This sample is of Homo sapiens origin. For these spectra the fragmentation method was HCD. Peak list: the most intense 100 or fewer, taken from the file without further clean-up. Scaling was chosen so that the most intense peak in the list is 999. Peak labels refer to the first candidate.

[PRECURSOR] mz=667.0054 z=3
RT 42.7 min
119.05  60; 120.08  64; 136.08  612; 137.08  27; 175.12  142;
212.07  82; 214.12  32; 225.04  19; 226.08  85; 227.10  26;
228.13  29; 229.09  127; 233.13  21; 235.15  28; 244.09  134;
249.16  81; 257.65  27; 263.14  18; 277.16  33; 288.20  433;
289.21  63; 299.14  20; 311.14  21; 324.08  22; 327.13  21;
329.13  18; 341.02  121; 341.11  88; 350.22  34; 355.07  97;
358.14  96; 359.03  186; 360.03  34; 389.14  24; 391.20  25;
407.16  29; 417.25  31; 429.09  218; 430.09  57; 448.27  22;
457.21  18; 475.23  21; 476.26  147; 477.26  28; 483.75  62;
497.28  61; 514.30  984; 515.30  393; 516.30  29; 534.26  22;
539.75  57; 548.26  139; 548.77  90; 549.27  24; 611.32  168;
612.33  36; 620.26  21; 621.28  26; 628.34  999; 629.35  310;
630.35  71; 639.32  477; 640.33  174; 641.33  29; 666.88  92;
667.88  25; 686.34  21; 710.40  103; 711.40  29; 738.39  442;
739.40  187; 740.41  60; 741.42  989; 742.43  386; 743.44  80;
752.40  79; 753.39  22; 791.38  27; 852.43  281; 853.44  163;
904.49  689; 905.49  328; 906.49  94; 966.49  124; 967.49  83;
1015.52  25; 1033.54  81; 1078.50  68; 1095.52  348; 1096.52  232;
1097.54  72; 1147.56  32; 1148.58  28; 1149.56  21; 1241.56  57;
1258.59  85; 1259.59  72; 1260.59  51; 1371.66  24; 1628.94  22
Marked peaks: 175.12 is y(1); 288.20 is y(2); 417.25 is y(3); 514.30 is y(4); 257.65 is y(4)++; 628.34 is y(5); 741.42 is y(6); 904.49 is y(7); 1033.54 is y(8); 1147.56 is y(9); 476.26 is b(4); 639.32 is b(5); 738.39 is b(6); 852.43 is b(7); 966.49 is b(8); 483.75 is b(8)++; 1095.52 is b(9); 548.26 is b(9)++; 1258.59 is b(10); 1371.66 is b(11); 686.34 is b(11)++; 497.28 is y(4)-NH3; 611.32 is y(5)-NH3; 1015.52 is y(8)-H2O; 120.08 is b(2)-NH3++; 475.23 is b(8)-NH3++; 1078.50 is b(9)-NH3; 539.75 is b(9)-NH3++; 1241.56 is b(10)-NH3; 621.28 is b(10)-NH3++; 448.27 is a(4); 710.40 is a(6); 214.12 is VN internal; 226.08 is NE-H2O internal; 227.10 is PE internal; 228.13 is LN internal; 229.09 is NN internal; 235.15 is YV-CO internal; 244.09 is NE internal; 249.16 is YL-CO internal; 263.14 is YV internal; 277.16 is YL internal; 299.14 is YY-CO internal; 327.13 is YY internal; 358.14 is NNE internal; 389.14 is NEY-H2O internal; 391.20 is YLN internal; 407.16 is NEY internal; 457.21 is VNNE internal; 136.08 is immonium Y; 137.08 is immonium Y 13C; 289.21 is y(2) 13C; 477.26 is b(4) 13C; 515.30 is y(4) 13C; 516.30 is y(4) 13C2; 548.77 is b(9)++ 13C; 549.27 is b(9)++ 13C2; 612.33 is y(5)-NH3 13C; 629.35 is y(5) 13C; 630.35 is y(5) 13C2; 640.33 is b(5) 13C; 641.33 is b(5) 13C2; 711.40 is a(6) 13C; 739.40 is b(6) 13C; 740.41 is b(6) 13C2; 742.43 is y(6) 13C; 743.44 is y(6) 13C2; 853.44 is b(7) 13C; 905.49 is y(7) 13C; 906.49 is y(7) 13C2; 967.49 is b(8) 13C; 1096.52 is b(9) 13C; 1097.54 is b(9) 13C2; 1259.59 is b(10) 13C; 1260.59 is b(10) 13C2
Sequences that fit:
1. RVGYYVNNEYLNPELR (confidence 0.99)
Modifications: none | Elemental formula: C90H135N25O27 | Calculated mass: 1997.9959 Da | Explained intensity: 89% | Bonds covered: 12 of 15 | Taxon: Homo sapiens | Neutral mass: 1997.994 Da | Order taken from the database: R1-Y4